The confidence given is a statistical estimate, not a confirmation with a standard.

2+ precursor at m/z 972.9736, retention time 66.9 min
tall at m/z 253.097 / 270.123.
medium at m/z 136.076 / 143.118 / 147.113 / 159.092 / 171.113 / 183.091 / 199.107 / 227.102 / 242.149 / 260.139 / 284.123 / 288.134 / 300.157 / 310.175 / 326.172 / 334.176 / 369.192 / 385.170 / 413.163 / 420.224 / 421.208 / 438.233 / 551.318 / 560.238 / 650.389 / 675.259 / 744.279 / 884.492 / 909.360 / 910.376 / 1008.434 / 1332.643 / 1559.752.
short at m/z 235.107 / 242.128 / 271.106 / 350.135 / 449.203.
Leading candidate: WTVPEGEFDSFVIQYK (confidence 99%)
Modified residues: none
Explained intensity: 73%
Bond coverage: 8 of 15
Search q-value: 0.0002
From protein: Tenascin-X (TNXB, P22105)
Organism: Homo sapiens
Residues whose order the peaks leave open: W1-T2, V3-E5, G6-D9, S10-F11
Fragment ions: 147.113 y1 | 310.175 y2 | 438.233 y3 | 551.318 y4 | 650.389 y5 | 884.492 y7 | 1332.643 y11 | 288.134 b2 | 420.224 y3-18 | 421.208 y3-17 | 270.123 b2-18 | 369.192 b3-18 | 260.139 a2 | 199.107 PE-28 internal | 227.102 PE internal | 235.107 SF internal | 242.149 IQ internal | 284.123 PEG internal | 326.172 VPE internal | 334.176 SFV internal | 350.135 FDS internal | 413.163 PEGE internal | 449.203 DSFV internal | 560.238 PEGEF internal | 675.259 PEGEFD internal | 136.076 imm(Y) | 159.092 imm(W)

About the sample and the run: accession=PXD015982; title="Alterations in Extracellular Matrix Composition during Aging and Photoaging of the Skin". Origin (species): Homo sapiens. Digest: trypsin. The peptides were measured on LTQ Orbitrap Velos.